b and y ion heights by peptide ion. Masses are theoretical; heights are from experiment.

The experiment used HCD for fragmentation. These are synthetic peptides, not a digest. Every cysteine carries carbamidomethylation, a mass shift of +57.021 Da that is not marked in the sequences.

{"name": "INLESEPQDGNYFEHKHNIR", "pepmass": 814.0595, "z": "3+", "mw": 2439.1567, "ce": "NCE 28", "peakList": {"228.134": [41, "b2"],"341.218": [10, "b3"],"402.246": [5, "y3"],"470.261": [7, "b4"],"539.305": [9, "y4"],"686.336": [2, "b6"],"707.852": [12, "y11++"],"765.366": [2, "y12++"],"804.459": [2, "y6"],"877.922": [100, "y14++"],"942.443": [10, "y15++"],"985.959": [50, "y16++"],"1050.480": [31, "y17++"],"1107.022": [33, "y18++"],"1164.044": [7, "y19++"],"1414.698": [2, "y11"]}}

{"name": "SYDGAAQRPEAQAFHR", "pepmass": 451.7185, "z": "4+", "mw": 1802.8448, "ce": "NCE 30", "peakList": {"156.593": [1, "y2++"],"175.119": [12, "y1"],"251.103": [16, "b2"],"265.645": [3, "y4++"],"312.178": [9, "y2"],"365.193": [9, "y6++"],"366.130": [2, "b3"],"437.562": [6, "y11+++"],"459.246": [16, "y3"],"461.241": [6, "y12+++"],"478.241": [5, "y8++"],"480.248": [4, "y13+++"],"518.590": [2, "y14+++"],"530.283": [24, "y4"],"556.291": [18, "y9++"],"620.321": [47, "y10++"],"655.839": [100, "y11++"],"658.342": [7, "y5"],"691.358": [32, "y12++"],"719.869": [23, "y13++"],"729.379": [5, "y6"],"777.382": [11, "y14++"],"955.474": [9, "y8"]}}

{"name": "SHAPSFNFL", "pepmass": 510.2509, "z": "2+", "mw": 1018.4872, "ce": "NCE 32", "peakList": {"132.102": [37, "y1"],"225.098": [43, "b2"],"279.170": [37, "y2"],"296.135": [79, "b3"],"371.169": [3, "b7++"],"480.220": [42, "b5"],"627.289": [31, "b6"],"741.331": [100, "b7"],"888.400": [18, "b8"]}}

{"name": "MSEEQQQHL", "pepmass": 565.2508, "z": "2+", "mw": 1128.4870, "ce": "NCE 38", "peakList": {"219.080": [26, "b2"],"269.161": [100, "y2"],"397.219": [14, "y3"],"525.278": [15, "y4"],"653.337": [17, "y5"],"733.282": [35, "b6"],"782.379": [33, "y6"],"911.422": [21, "y7"],"998.454": [29, "y8"]}}

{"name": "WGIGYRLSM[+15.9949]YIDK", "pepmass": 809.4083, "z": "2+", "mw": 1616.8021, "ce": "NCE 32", "peakList": {"147.113": [67, "y1"],"244.108": [38, "b2"],"262.140": [100, "y2"],"357.192": [5, "b3"],"375.224": [24, "y3"],"538.287": [10, "y4"],"540.768": [10, "b9++"],"622.300": [10, "b10++"],"631.316": [5, "y10++"],"687.858": [5, "y11++"],"716.369": [19, "y12++"],"772.355": [5, "y6"],"846.462": [5, "b7"],"933.494": [10, "b8"],"1080.530": [24, "b9"],"1243.593": [29, "b10"],"1261.625": [10, "y10"],"1356.677": [19, "b11"],"1471.704": [14, "b12"]}}

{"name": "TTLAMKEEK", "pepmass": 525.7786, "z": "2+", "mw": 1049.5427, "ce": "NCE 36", "peakList": {"147.113": [14, "y1"],"203.103": [47, "b2"],"276.155": [16, "y2"],"316.187": [7, "b3"],"332.670": [3, "y5++"],"368.189": [7, "y6++"],"405.198": [19, "y3"],"424.731": [26, "y7++"],"475.255": [13, "y8++"],"533.293": [26, "y4"],"664.333": [45, "y5"],"735.371": [100, "y6"],"775.402": [6, "b7"],"848.455": [75, "y7"],"904.444": [2, "b8"],"949.502": [8, "y8"]}}

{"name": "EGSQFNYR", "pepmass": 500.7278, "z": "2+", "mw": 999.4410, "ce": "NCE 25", "peakList": {"175.119": [14, "y1"],"187.071": [4, "b2"],"274.103": [2, "b3"],"338.182": [34, "y2"],"364.180": [8, "y5++"],"402.162": [4, "b4"],"407.696": [9, "y6++"],"436.206": [3, "y7++"],"452.225": [66, "y3"],"599.294": [100, "y4"],"727.352": [13, "y5"],"814.384": [11, "y6"],"871.406": [6, "y7"]}}

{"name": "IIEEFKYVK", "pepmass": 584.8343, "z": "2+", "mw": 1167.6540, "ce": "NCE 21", "peakList": {"147.113": [12, "y1"],"227.175": [39, "b2"],"246.181": [2, "y2"],"356.218": [6, "b3"],"409.245": [7, "y3"],"471.750": [22, "y7++"],"485.261": [4, "b4"],"528.292": [27, "y8++"],"537.340": [2, "y4"],"632.329": [2, "b5"],"684.408": [9, "y5"],"760.424": [2, "b6"],"813.451": [15, "y6"],"923.487": [2, "b7"],"942.493": [100, "y7"],"1022.556": [14, "b8"],"1055.577": [9, "y8"]}}

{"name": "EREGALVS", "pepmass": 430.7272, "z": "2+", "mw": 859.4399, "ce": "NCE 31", "peakList": {"106.050": [18, "y1"],"205.118": [8, "y2"],"286.151": [3, "b2"],"472.215": [2, "b4"],"543.252": [36, "b5"],"656.336": [100, "b6"],"755.405": [13, "b7"]}}

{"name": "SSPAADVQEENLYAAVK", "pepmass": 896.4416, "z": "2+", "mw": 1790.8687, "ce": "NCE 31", "peakList": {"147.113": [27, "y1"],"175.071": [7, "b2"],"246.181": [24, "y2"],"272.124": [10, "b3"],"317.218": [31, "y3"],"343.161": [33, "b4"],"388.255": [47, "y4"],"414.198": [17, "b5"],"529.225": [11, "b6"],"551.319": [43, "y5"],"628.294": [9, "b7"],"664.403": [16, "y6"],"756.352": [4, "b8"],"778.446": [26, "y7"],"809.410": [84, "y15++"],"852.926": [3, "y16++"],"907.488": [37, "y8"],"1036.531": [67, "y9"],"1164.589": [100, "y10"],"1241.564": [4, "b12"],"1263.658": [55, "y11"],"1378.685": [72, "y12"],"1449.722": [48, "y13"],"1520.759": [19, "y14"]}}